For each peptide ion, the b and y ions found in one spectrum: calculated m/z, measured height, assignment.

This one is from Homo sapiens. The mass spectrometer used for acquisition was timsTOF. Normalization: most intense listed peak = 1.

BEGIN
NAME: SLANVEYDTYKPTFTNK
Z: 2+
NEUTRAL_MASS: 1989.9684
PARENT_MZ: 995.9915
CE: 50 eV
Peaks
362.203  0.95 "y3+"; 386.203  0.93 "b4+"; 485.272  0.75 "b5+"
509.272  0.44 "y4+"; 614.314  0.71 "b6+"; 707.372  1.00 "y6+"
777.378  0.47 "b7+"; 998.531  0.44 "y8+"
END

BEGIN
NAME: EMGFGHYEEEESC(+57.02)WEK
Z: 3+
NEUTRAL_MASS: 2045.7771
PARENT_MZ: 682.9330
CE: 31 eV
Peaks
276.155  0.49 "y2+"; 311.636  0.78 "y4++"; 355.152  0.59 "y5++"
462.235  0.64 "y3+"; 622.265  0.34 "y4+"; 709.297  0.61 "y5+"
763.299  1.00 "y11++"; 791.809  0.67 "y12++"; 838.340  0.44 "y6+"
865.344  0.44 "y13++"; 893.854  0.38 "y14++"; 951.367  0.59 "b8+"
959.375  0.55 "y15++"; 967.383  0.49 "y7+"; 1080.409  0.39 "b9+"
1096.425  0.69 "y8+"
END

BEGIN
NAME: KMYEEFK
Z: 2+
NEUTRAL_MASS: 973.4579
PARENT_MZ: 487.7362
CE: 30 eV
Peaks
294.181  0.27 "y2+"; 423.224  0.41 "y3+"; 552.249  0.76 "b4+"
552.266  0.48 "y4+"; 681.291  0.33 "b5+"; 715.330  0.51 "y5+"
828.360  0.19 "b6+"; 846.370  1.00 "y6+"
END

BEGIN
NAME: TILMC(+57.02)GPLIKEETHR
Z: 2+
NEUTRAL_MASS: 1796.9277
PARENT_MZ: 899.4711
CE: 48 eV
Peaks
215.139  0.58 "b2+"; 328.223  0.69 "b3+"; 413.226  0.09 "y3+"
459.264  1.00 "b4+"; 542.268  0.71 "y4+"; 619.294  0.64 "b5+"
671.311  0.79 "y5+"; 799.406  0.59 "y6+"; 886.453  0.31 "b8+"
912.490  0.72 "y7+"; 1025.574  0.43 "y8+"; 1122.627  0.51 "y9+"
1179.648  0.48 "y10+"; 1339.679  0.22 "y11+"; 1470.719  0.43 "y12+"
1583.803  0.54 "y13+"
END

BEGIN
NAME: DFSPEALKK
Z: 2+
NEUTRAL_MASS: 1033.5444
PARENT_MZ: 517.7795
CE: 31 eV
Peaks
263.103  0.26 "b2+"; 350.135  0.22 "b3+"; 388.292  0.27 "y3+"
459.329  0.34 "y4+"; 588.372  0.24 "y5+"; 685.424  0.39 "y6+"
760.351  0.21 "b7+"; 772.456  1.00 "y7+"
END

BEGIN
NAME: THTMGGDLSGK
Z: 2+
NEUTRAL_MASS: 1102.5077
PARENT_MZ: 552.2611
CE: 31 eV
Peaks
239.114  0.86 "b2+"; 471.202  0.24 "b4+"; 633.320  1.00 "y7+"
700.272  0.79 "b7+"; 764.361  0.56 "y8+"; 813.356  0.88 "b8+"
865.408  0.46 "y9+"; 900.388  0.17 "b9+"
END

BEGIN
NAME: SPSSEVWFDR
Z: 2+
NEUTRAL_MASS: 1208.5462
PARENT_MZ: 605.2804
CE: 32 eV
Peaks
272.124  0.77 "b3+"; 290.146  0.58 "y2+"; 359.156  0.36 "b4+"
437.214  0.78 "y3+"; 488.199  0.44 "b5+"; 587.267  0.55 "b6+"
623.294  1.00 "y4+"; 722.362  0.57 "y5+"; 773.346  0.24 "b7+"
851.405  0.64 "y6+"; 938.437  0.32 "y7+"; 1025.469  0.52 "y8+"
1035.442  0.09 "b9+"
END